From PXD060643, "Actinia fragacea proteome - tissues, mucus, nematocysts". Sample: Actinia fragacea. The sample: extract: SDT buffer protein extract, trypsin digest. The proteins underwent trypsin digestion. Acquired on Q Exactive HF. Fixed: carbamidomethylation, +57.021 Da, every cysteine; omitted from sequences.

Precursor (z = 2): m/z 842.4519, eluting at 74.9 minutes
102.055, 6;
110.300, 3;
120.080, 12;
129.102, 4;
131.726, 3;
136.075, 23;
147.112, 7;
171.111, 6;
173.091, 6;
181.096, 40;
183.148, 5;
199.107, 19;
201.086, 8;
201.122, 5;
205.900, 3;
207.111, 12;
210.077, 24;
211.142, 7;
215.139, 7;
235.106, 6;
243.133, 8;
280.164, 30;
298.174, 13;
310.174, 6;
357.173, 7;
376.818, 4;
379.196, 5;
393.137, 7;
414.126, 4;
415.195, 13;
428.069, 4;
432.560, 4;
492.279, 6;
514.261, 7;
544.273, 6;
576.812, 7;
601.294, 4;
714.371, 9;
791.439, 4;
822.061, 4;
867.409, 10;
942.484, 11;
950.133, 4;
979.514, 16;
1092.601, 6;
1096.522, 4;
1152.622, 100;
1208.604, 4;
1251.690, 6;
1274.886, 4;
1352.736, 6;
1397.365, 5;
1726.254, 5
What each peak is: 147.11 (y_1), 310.17 (y_2), 544.27 (y_4), 601.29 (y_5), 714.37 (y_6), 942.48 (y_8), 1152.62 (y_10), 576.81 (y_10++), 1251.69 (y_11), 1352.74 (y_12), 235.11 (b_2), 129.10 (y_1-H2O), 415.20 (b_4-H2O), 514.26 (b_5-H2O), 207.11 (a_2), 171.11 (internal LG), 181.10 (internal PT-H2O), 183.15 (internal PL-CO), 199.11 (internal PT), 201.12 (internal TV), 211.14 (internal PL), 215.14 (internal EL-CO), 243.13 (internal EL), 280.16 (internal PTV-H2O), 298.17 (internal PTV), 102.06 (E immonium), 120.08 (F immonium), 136.08 (Y immonium)
Best candidate: SFPTVPLVELGSFYK - 99%
Modifications: none | Molecular formula: C82H122N16O22 | Monoisotopic mass: 1682.8920 Da | Bonds covered: 10 of 14 | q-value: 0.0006 | Protein: UTP--glucose-1-phosphate uridylyltransferase (LOC116294383, A0A6P8HYV3) | Measured neutral mass: 1682.889 Da | Residues the ladder does not order: S1-F2, P6-L7, V8-E9, S12-F13